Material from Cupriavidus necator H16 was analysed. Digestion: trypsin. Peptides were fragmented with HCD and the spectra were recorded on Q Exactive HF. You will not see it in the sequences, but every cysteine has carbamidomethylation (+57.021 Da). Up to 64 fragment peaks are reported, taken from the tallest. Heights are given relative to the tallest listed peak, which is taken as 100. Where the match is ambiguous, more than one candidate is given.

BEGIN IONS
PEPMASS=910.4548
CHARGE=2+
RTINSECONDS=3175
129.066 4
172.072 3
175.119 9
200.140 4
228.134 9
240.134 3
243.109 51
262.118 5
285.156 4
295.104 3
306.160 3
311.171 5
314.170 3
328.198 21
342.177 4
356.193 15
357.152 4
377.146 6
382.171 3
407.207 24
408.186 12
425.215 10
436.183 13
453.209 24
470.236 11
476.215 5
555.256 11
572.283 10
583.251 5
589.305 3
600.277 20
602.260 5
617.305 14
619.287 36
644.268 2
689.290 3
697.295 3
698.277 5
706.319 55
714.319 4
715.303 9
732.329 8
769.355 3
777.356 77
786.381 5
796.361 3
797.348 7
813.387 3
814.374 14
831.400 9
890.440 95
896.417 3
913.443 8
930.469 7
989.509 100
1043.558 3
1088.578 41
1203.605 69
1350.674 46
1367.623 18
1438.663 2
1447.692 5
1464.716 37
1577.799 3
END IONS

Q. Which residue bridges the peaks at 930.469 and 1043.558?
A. Between the peaks lies a gap of 113.089, matching leucine or isoleucine (L/I), for which the residue mass is 113.084.

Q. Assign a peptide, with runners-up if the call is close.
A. AGNLNFDVVIASPDTMR
How sure: 99%
Other possibilities: none in contention

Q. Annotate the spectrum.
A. 989.509 = y9 | 890.440 = y8 | 777.356 = y7 | 1203.605 = y11 | 706.319 = y6 | 243.109 = b3 | 1350.674 = y12 | 1088.578 = y10 | 1464.716 = y13 | 619.287 = y5 | 407.207 = y3 | 453.209 = b5-NH3 | 328.198 = a4 | 600.277 = b6-NH3 | 356.193 = b4 | 617.305 = b6 | 814.374 = b8-NH3 | 470.236 = b5 | 715.303 = b7-NH3 | 175.119 = y1 | 831.400 = b8 | 228.134 = int NL | 732.329 = b7 | 913.443 = b9-NH3 | 930.469 = b9 | 377.146 = int NFD | 1447.692 = y13-NH3 | 602.260 = y5-NH3 | 262.118 = int NF | 476.215 = int NFDV | 200.140 = int NL-CO | 129.066 = b2 | 714.319 = b7-H2O | 342.177 = int NLN | 285.156 = int GNL | 306.160 = y2 | 172.072 = int GN | 1577.799 = y14 | 314.170 = int DVV | 689.290 = y6-NH3 | 1043.558 = b10 | 813.387 = b8-H2O

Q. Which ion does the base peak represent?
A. The peak at m/z 989.509 is the ion y9, which here means the last 9 residues (VIASPDTMR), charge 1+.

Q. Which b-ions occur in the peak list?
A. b2, b3, b4, b5, b6, b7, b8, b9 and b10.

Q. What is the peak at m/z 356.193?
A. m/z 356.193 is labelled b4, which refers to the first 4 residues (AGNL), charge 1+.

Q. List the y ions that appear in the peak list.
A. y1, y2, y3, y5, y6, y7, y8, y9, y10, y11, y12, y13 and y14.